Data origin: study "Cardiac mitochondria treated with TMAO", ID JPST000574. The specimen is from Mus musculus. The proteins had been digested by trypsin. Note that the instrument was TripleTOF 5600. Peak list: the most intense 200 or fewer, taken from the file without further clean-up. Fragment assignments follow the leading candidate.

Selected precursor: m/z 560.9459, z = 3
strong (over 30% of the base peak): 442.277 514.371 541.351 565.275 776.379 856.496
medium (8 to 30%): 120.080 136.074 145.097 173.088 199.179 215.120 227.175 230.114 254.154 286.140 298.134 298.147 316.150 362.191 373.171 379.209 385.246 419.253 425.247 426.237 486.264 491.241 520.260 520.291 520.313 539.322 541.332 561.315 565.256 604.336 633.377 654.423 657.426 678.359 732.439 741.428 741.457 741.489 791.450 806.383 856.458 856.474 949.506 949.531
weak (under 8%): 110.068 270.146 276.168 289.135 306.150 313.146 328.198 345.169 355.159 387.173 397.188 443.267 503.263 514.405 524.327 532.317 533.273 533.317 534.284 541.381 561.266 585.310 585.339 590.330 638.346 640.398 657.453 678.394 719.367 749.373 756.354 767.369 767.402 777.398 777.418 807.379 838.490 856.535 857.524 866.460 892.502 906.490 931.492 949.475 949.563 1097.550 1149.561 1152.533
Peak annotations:
- y5, 491.24
- y6, 604.34
- y7, 719.37
- y8, 776.38
- b2, 227.18
- b5, 532.32
- b7, 806.38
- a2, 199.18
- imm Y, 136.07
- b7 isotope, 807.38
ID: LIAAYC[Carbamidomethyl]NVGDIEGASK 90%
Modifications: carbamidomethylation on C6
Elemental formula: C72H117N19O25S
Error: -1.8 ppm
Explained intensity: 9%
Backbone bonds with an ion: 7 of 15
From protein: Leucine-rich PPR motif-containing protein, mitochondrial (Lrpprc, Q6PB66)
Location: 202-217